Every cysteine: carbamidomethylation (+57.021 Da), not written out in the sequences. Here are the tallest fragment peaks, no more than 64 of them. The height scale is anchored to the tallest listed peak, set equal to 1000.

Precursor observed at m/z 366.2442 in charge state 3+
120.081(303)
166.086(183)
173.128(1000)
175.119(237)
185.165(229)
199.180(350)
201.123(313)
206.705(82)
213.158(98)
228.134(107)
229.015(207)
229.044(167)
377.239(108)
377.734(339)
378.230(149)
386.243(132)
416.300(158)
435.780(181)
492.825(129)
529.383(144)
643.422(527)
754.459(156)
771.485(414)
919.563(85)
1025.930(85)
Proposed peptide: LLVQNILKR, 0.99
PTMs: none | Calculated monoisotopic mass: 1095.7128 Da | Precursor mass error: -1.9 ppm | Matched intensity: 52% | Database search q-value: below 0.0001 | Order not shown by the fragments: L7-K8
Ion assignments:
175.119,y1
185.165,internal LV-CO
199.180,a2
213.158,internal LV
228.134,internal VQ
377.734,y6-NH3^2+
386.243,y6^2+
416.300,y3
435.780,y7^2+
529.383,y4
643.422,y5
754.459,y6-NH3
771.485,y6

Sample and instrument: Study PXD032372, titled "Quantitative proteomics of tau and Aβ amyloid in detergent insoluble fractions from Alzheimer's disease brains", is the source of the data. Sample organism: Homo sapiens. Sample conditions: material: frontal cortex; clinical group: Alzheimer's disease. Proteins were cut into peptides with trypsin. Recorded with HCD fragmentation (instrument: Orbitrap Eclipse).